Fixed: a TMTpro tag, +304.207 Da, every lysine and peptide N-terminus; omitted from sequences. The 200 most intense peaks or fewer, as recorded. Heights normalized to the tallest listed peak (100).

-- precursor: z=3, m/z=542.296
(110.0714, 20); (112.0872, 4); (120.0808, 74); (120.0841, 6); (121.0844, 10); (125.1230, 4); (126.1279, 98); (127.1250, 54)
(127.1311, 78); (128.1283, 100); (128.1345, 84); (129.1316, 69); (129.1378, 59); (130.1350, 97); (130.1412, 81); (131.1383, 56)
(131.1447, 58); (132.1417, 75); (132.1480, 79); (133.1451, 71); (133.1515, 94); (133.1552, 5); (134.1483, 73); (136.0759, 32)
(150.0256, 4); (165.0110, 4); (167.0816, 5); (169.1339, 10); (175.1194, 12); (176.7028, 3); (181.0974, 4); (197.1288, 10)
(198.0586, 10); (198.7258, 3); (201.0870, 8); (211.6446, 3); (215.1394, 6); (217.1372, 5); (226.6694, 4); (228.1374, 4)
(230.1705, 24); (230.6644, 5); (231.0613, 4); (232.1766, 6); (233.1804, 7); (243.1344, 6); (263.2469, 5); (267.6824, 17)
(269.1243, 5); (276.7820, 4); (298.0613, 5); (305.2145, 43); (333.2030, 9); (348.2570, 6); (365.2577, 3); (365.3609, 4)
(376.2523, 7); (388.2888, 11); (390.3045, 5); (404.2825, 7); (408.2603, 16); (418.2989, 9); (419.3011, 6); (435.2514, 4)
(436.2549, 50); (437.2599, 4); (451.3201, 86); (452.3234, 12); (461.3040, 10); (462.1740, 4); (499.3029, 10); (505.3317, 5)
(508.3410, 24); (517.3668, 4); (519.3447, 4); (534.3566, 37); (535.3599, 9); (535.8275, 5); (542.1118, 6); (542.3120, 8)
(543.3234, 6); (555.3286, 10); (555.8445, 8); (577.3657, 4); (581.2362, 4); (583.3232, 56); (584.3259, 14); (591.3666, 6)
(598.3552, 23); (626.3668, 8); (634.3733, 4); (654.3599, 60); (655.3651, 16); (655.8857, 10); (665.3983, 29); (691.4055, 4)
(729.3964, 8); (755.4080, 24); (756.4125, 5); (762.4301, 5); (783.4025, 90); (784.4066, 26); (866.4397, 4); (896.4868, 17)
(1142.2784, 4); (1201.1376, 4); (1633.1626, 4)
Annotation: Imm-F at 120.08, Imm-F 13C at 121.08, tag reporter at 126.13, tag reporter at 127.13, tag reporter at 127.13, tag reporter at 128.13, tag reporter at 128.13, tag reporter at 129.13, tag reporter at 129.14, tag reporter at 130.14, tag reporter at 130.14, tag reporter at 131.14, tag reporter at 131.14, tag reporter at 132.14, tag reporter at 132.15, tag reporter at 133.15, tag reporter at 133.15, tag reporter at 133.16, tag reporter at 134.15, AE internal at 201.09, EI-CO internal at 215.14, EI internal at 243.13, tag ion at 305.21, a1 at 408.26, b1 at 436.25, b1 13C at 437.26, y1 at 451.32, y1 13C at 452.32, y2-CH4SO at 534.36, y2-CH4SO 13C at 535.36, a2 at 555.33, b2 at 583.32, b2 13C at 584.33, y2 at 598.36, a3 at 626.37, b3 at 654.36, b3 13C at 655.37, y3-CH4SO at 665.40, y3 at 729.40, a4 at 755.41, a4 13C at 756.41, b4 at 783.40, b4 13C at 784.41, b5 at 896.49
Proposed peptide: MFAEIMM[+15.9949]K
Conf.: near certain
Modified residues: oxidation on M7; Cleavages seen: 7 of 7; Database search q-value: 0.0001; Source protein: U4/U6 small nuclear ribonucleoprotein Prp31 (PRPF31, Q8WWY3); Position in protein: 59-66

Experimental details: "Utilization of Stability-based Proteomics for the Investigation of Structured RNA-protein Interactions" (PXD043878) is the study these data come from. The biological material was derived from Homo sapiens. Sample conditions: strain: LNCaP; material: nuclear lysate. Digestion: trypsin. Fragmentation was carried out by HCD, with Orbitrap Exploris 480 as the instrument.